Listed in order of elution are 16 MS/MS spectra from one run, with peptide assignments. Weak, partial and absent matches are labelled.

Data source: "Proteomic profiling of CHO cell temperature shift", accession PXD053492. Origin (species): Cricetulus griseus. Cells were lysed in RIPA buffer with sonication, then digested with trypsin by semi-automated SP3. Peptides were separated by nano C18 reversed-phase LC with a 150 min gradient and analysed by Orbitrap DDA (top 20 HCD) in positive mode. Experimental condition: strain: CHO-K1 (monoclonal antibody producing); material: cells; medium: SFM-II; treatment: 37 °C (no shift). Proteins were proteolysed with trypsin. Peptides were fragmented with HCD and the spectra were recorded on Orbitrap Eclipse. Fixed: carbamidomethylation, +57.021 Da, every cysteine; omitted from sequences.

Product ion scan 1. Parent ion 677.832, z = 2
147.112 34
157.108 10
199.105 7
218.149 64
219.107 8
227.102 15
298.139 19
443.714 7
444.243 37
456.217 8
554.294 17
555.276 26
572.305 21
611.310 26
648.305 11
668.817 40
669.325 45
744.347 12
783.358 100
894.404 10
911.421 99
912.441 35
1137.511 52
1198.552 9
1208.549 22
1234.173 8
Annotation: 147.112 (y(1)) | 199.105 (int. PE-28) | 218.149 (y(2)) | 227.102 (int. PE) | 298.139 (int. PEA) | 444.243 (y(4)) | 456.217 (b(8)^2+) | 554.294 (y(5)-18) | 555.276 (y(5)-17) | 572.305 (y(5)) | 611.310 (b(5)) | 668.817 (prec-18^2+) | 669.325 (prec-17^2+) | 744.347 (y(7)) | 783.358 (b(7)) | 911.421 (b(8)) | 1137.511 (b(10)) | 1198.552 (y(11)) | 1208.549 (b(11))
Ranking:
1. RPLEDGDQPEAK - 99%

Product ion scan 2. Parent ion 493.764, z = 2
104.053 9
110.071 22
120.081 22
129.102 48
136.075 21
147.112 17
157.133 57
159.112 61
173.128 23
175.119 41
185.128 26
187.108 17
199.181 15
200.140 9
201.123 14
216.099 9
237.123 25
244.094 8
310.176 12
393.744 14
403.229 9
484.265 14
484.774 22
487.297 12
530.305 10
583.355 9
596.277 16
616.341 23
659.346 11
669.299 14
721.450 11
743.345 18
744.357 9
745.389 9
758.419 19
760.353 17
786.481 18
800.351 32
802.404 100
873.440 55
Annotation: 157.133 (a(2)) | 175.119 (y(1)) | 185.128 (b(2)) | 487.297 (y(4)) | 616.341 (y(5)) | 745.389 (y(6)) | 802.404 (y(7)) | 873.440 (y(8))
Ranking:
1. LAGEEQALR - 99%

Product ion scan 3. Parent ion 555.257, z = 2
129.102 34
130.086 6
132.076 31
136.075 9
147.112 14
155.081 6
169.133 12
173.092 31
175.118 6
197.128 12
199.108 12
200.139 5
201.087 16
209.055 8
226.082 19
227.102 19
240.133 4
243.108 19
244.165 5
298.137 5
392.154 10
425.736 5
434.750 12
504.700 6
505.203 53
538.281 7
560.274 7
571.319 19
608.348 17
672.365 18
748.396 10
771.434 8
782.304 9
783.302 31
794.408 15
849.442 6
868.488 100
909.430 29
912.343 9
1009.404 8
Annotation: 129.102 (y(1)-18) | 130.086 (y(1)-17) | 136.075 (imm(Y)) | 147.112 (y(1)) | 173.092 (a(2)) | 201.087 (b(2)) | 794.408 (y(7)) | 909.430 (y(8))
Ranking:
1. AEDGENYAIK - 90%
Another precursor seems to contribute: NQPVTPEAVR [z=2] - 175.118 (y(1)) | 243.108 (b(2)) | 571.319 (y(5)) | 672.365 (y(6)) | 771.434 (y(7)) | 868.488 (y(8))

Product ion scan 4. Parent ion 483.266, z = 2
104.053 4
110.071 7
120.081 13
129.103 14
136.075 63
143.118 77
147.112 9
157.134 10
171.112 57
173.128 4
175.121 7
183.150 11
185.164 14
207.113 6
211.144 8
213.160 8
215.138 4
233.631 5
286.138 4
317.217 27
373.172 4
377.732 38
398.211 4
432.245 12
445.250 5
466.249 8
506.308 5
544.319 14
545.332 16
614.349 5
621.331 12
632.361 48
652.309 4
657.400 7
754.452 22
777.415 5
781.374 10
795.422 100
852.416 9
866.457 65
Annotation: 129.103 (y(1)-18) | 136.075 (imm(Y)) | 143.118 (a(2)) | 147.112 (y(1)) | 171.112 (b(2)) | 286.138 (int. LDG) | 317.217 (y(3)) | 373.172 (int. SLDG) | 398.211 (y(7)^2+) | 432.245 (y(4)) | 545.332 (y(5)) | 614.349 (y(6)-18) | 632.361 (y(6)) | 777.415 (y(7)-18) | 795.422 (y(7)) | 866.457 (y(8))
Ranking:
1. VAYSLDGLK - 99%
Another precursor seems to contribute: LVPLVNGVR [z=2] - 213.160 (b(2)) | 445.250 (y(4)) | 544.319 (y(5)) | 657.400 (y(6)) | 754.452 (y(7))

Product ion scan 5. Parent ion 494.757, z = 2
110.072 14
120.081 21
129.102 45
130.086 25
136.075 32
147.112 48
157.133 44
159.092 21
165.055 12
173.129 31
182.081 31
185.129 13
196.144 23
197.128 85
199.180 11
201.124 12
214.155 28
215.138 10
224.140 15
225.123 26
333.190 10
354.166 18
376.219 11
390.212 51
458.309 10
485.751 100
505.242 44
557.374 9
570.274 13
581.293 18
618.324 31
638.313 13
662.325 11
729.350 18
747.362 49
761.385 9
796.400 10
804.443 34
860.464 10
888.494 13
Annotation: 129.102 (y(1)-18) | 130.086 (y(1)-17) | 147.112 (y(1)) | 159.092 (imm(W)) | 214.155 (a(2)) | 224.140 (b(2)-18) | 225.123 (b(2)-17) | 333.190 (y(2)) | 354.166 (b(3)-17) | 390.212 (y(3)) | 485.751 (prec-18^2+) | 505.242 (y(4)) | 581.293 (b(5)-18) | 618.324 (y(5)) | 638.313 (b(6)-18) | 729.350 (y(6)-18) | 747.362 (y(6)) | 860.464 (y(7))
Ranking:
1. QLELDGWK - 99%

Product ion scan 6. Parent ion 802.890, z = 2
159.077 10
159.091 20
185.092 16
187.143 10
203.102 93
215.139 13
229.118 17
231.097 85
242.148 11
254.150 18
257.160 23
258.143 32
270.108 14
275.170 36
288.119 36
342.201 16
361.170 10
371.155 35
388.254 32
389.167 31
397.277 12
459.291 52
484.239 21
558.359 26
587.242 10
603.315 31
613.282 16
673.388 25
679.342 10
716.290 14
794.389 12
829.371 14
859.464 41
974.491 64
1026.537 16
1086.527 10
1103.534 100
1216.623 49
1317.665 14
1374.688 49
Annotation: 159.077 (int. GT) | 159.091 (imm(W)) | 187.143 (int. TL-28) | 203.102 (a(2)) | 215.139 (int. TL) | 231.097 (b(2)) | 242.148 (int. IQ) | 257.160 (y(2)-18) | 258.143 (y(2)-17) | 270.108 (b(3)-18) | 275.170 (y(2)) | 288.119 (b(3)) | 361.170 (a(4)) | 371.155 (b(4)-18) | 388.254 (y(3)) | 389.167 (b(4)) | 459.291 (y(4)) | 484.239 (b(5)-18) | 558.359 (y(5)) | 613.282 (b(6)-18) | 673.388 (y(6)) | 859.464 (y(7)) | 974.491 (y(8)) | 1103.534 (y(9)) | 1216.623 (y(10)) | 1317.665 (y(11)) | 1374.688 (y(12))
Ranking:
1. TEGTLEDWDVAIQK - 99%

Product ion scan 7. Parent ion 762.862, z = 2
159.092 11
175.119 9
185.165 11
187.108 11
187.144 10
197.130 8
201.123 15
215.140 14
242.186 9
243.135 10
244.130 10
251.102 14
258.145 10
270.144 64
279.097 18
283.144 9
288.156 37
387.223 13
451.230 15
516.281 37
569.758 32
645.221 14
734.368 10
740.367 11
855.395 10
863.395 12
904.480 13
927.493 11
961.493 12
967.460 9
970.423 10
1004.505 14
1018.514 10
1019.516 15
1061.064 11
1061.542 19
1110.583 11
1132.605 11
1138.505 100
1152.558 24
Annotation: 270.144 (b(3)-18) | 288.156 (b(3)) | 387.223 (b(4)) | 569.758 (y(10)^2+) | 645.221 (int. PADDMD) | 740.367 (y(6)) | 855.395 (y(7)) | 970.423 (y(8)) | 1138.505 (y(10))
Ranking:
1. SSLVPADDMDIFSK - 90%

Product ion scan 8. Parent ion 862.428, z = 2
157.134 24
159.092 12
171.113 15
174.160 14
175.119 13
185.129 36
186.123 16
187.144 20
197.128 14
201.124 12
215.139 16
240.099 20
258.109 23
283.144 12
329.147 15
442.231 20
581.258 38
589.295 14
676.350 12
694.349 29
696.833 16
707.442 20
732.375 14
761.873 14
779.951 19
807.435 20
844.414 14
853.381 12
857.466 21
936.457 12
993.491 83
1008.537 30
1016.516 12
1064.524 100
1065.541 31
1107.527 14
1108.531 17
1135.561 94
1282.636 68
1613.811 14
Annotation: 157.134 (a(2)) | 185.129 (b(2)) | 187.144 (int. IT-28) | 197.128 (int. IT-18) | 215.139 (int. IT) | 240.099 (int. EQ-18) | 258.109 (int. EQ) | 329.147 (int. AEQ) | 442.231 (b(4)) | 581.258 (y(5)) | 589.295 (b(5)) | 694.349 (y(6)) | 696.833 (y(13)-18^2+) | 761.873 (y(14)-17^2+) | 807.435 (y(7)) | 936.457 (y(8)) | 993.491 (y(9)) | 1064.524 (y(10)) | 1135.561 (y(11)) | 1282.636 (y(12))
Ranking:
1. LAEQFAAGEIITDMSK - 99%

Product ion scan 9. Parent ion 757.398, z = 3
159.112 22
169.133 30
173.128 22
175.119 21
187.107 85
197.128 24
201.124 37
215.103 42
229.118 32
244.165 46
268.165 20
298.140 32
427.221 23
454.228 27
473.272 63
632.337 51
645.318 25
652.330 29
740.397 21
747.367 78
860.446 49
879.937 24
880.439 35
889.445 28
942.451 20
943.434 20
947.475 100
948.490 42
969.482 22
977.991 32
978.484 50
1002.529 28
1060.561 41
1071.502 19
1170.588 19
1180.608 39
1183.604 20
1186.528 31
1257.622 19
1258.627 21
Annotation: 159.112 (a(2)) | 175.119 (y(1)) | 187.107 (b(2)) | 268.165 (b(3)-18) | 454.228 (int. PDLQ) | 632.337 (y(5)) | 747.367 (y(6)) | 860.446 (y(7)) | 947.475 (y(8)) | 969.482 (b(9)) | 1060.561 (y(9))
Ranking:
1. VSVEDKVPDLQLSLDTLENR - 90%

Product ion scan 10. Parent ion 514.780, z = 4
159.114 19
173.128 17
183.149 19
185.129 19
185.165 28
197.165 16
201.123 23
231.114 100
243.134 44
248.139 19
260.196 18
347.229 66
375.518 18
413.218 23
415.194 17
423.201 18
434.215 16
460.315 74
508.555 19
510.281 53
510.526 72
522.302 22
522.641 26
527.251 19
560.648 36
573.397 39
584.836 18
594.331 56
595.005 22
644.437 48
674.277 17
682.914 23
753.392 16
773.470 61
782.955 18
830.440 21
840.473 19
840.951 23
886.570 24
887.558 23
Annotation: 173.128 (int. LS-28) | 185.129 (int. AL) | 201.123 (int. LS) | 243.134 (int. LE) | 248.139 (a(2)) | 260.196 (y(2)) | 347.229 (y(3)) | 460.315 (y(4)) | 510.281 (prec-18^4+) | 510.526 (prec-17^4+) | 522.302 (y(14)^3+) | 522.641 (y(14)^3+ iso1) | 560.648 (y(15)^3+) | 573.397 (y(5)) | 594.331 (y(16)^3+) | 644.437 (y(6)) | 674.277 (b(6)-18) | 682.914 (y(12)^2+) | 773.470 (y(7)) | 782.955 (y(14)^2+) | 840.473 (y(15)^2+) | 886.570 (y(8))
Ranking:
1. QFTDAEHNKVLEALLSLK - 99%

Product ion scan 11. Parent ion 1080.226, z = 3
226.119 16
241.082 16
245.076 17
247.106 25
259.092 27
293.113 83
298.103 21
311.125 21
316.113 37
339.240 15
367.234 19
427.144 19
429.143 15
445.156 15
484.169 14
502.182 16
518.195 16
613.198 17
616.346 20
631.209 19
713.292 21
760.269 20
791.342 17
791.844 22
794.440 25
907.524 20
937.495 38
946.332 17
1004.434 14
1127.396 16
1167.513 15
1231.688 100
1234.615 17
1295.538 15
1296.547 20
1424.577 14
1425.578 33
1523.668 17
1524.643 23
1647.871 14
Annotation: 339.240 (a(4)) | 367.234 (b(4)) | 616.346 (y(12)^2+) | 794.440 (y(8)) | 907.524 (y(9)) | 937.495 (b(10)) | 1231.688 (y(12)) | 1234.615 (b(13)) | 1647.871 (y(16))
Ranking:
1. LGPVPSGTVEPAEAQSATSDLPQVLSTSTGLTK - 60%

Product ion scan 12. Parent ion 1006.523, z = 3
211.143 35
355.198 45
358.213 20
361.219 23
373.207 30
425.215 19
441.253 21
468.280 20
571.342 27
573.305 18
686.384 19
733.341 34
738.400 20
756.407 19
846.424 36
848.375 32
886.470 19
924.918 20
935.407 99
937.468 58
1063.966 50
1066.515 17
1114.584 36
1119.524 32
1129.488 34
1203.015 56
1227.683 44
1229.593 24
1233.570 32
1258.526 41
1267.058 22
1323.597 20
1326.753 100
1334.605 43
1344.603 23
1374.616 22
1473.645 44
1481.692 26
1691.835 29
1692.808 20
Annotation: 211.143 (int. PL) | 358.213 (int. PLF) | 361.219 (y(3)) | 573.305 (int. PLFTN) | 686.384 (int. PLFTNL) | 733.341 (y(6)) | 738.400 (b(7)-18) | 756.407 (b(7)) | 846.424 (y(15)^2+) | 848.375 (y(7)) | 935.407 (y(8)) | 1114.584 (b(10)) | 1119.524 (y(10)) | 1227.683 (b(11)) | 1233.570 (y(11)) | 1326.753 (b(12)) | 1334.605 (y(12)) | 1481.692 (y(13)) | 1691.835 (y(15))
Ranking:
1. VLELDSVKTEIVPLFTNLASDEQDSVR - 90%

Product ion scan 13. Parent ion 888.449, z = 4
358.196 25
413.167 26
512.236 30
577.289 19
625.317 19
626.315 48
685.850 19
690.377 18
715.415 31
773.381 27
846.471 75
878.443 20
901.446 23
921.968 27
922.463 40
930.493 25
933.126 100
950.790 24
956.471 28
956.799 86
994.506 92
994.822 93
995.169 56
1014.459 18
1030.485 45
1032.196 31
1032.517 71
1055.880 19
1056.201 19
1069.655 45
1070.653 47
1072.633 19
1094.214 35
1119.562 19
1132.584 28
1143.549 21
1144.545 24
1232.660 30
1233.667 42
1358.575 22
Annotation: 577.289 (y(5)) | 690.377 (y(6)) | 878.443 (y(16)^2+) | 921.968 (y(17)^2+) | 922.463 (y(17)^2+ iso1) | 956.471 (y(26)^3+) | 956.799 (y(26)^3+ iso1) | 1032.517 (y(9)) | 1232.660 (y(11)) | 1233.667 (y(11) iso1)
Ranking:
1. GTLDALLAGERDPWNVSSEGIHTVDQVLSEVSR - 60%

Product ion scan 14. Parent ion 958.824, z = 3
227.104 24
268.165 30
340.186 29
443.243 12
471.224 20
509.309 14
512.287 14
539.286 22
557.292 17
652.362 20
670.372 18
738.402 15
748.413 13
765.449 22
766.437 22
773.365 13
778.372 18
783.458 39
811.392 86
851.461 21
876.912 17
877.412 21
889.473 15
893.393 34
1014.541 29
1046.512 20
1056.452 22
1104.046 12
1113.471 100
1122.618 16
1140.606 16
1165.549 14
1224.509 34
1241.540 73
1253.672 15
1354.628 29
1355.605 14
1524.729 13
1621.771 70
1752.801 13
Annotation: 227.104 (int. PE) | 268.165 (int. PGL) | 340.186 (int. LPE) | 471.224 (int. PEIM) | 509.309 (int. PGLIQ) | 539.286 (b(5)-18) | 557.292 (b(5)) | 652.362 (b(6)-18) | 670.372 (b(6)) | 765.449 (b(7)-18) | 766.437 (b(7)-17) | 778.372 (y(7)) | 783.458 (b(7)) | 811.392 (y(15)^2+) | 876.912 (y(16)^2+) | 877.412 (y(16)^2+ iso1) | 893.393 (y(8)) | 1046.512 (y(19)^2+) | 1056.452 (y(9)) | 1113.471 (y(10)) | 1224.509 (y(11)-17) | 1241.540 (y(11)) | 1253.672 (b(11)) | 1354.628 (y(12)) | 1524.729 (y(14)) | 1621.771 (y(15)) | 1752.801 (y(16))
Ranking:
1. ETLNVLLPEIMPGLIQGYDNSESSVR - 90%

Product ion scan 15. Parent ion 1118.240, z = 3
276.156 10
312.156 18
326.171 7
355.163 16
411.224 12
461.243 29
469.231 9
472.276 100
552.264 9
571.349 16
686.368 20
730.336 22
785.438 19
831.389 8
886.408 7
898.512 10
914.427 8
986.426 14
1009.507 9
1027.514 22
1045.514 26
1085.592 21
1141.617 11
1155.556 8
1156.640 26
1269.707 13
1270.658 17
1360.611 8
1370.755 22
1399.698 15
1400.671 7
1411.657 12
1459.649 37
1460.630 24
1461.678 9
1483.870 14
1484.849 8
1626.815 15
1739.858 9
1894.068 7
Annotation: 312.156 (int. VPD) | 411.224 (int. VPDV) | 730.336 (b(13)^2+) | 986.426 (b(9)) | 1085.592 (y(9)) | 1156.640 (y(10)) | 1269.707 (y(11)) | 1360.611 (b(12)) | 1370.755 (y(12)) | 1411.657 (b(26)-17^2+) | 1459.649 (b(13)) | 1483.870 (y(13)) | 1894.068 (y(17))
Ranking:
1. ATMESHLDTPYNVPDVVITIANNDIDLIIR - 90%

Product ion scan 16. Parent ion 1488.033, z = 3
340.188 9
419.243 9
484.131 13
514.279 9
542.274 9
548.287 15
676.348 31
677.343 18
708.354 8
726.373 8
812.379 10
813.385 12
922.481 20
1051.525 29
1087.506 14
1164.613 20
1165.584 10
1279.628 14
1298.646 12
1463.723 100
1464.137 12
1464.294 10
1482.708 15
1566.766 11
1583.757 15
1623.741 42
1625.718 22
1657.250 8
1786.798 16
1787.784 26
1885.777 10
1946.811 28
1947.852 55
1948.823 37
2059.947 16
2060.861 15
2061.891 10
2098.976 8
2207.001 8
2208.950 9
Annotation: 340.188 (int. PEI) | 419.243 (y(3)) | 484.131 (int. CYC) | 542.274 (b(5)) | 548.287 (y(4)) | 676.348 (y(5)) | 726.373 (b(7)-18) | 812.379 (y(13)^2+) | 922.481 (y(7)) | 1051.525 (y(8)) | 1087.506 (b(10)) | 1164.613 (y(9)) | 1279.628 (y(10)) | 1463.723 (y(12)) | 1482.708 (b(14)) | 1566.766 (b(15)-17) | 1583.757 (b(15)) | 1623.741 (y(13)) | 1786.798 (y(14)) | 1946.811 (y(15)) | 2059.947 (y(16)) | 2207.001 (y(17))
Ranking:
1. ELEGITTLDDPLGQTPEIFDAFICYCPSDIEFVQEMIR - 90%